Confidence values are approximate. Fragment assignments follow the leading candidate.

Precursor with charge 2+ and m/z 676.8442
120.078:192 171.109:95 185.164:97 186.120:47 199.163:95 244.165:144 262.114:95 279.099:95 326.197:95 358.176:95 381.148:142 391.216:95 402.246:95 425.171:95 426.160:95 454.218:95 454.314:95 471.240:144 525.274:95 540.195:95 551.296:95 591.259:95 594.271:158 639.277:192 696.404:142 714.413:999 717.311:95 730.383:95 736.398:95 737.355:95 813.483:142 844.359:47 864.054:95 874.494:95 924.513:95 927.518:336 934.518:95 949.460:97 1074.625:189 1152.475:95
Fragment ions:
m/z 244.165: y(2)
m/z 454.314: y(4)
m/z 714.413: y(6)
m/z 813.483: y(7)
m/z 927.518: y(8)
m/z 1074.625: y(9)
m/z 279.099: b(2)
m/z 426.160: b(3)
m/z 540.195: b(4)
m/z 639.277: b(5)
m/z 262.114: internal FN
m/z 358.176: internal PYP
m/z 120.078: immonium F
First choice: DYFNVPYPLPK
Assignment confidence: almost certain
Modifications: none
Cleavages seen: 6 of 10
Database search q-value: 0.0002
Taxon: Mus musculus
Stretches of unproven order: D1-Y2, P6-Y7, P8-L9, P10-K11

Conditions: The sample under study is from Mus musculus. Experimental condition: strain: C57BL/6; material: secretome (conditioned medium) of spleen-derived macrophages; medium: RPMI with 1% penicillin-streptomycin (serum-free, 12 h conditioning). The protease here was trypsin. Recorded on TripleTOF 6600.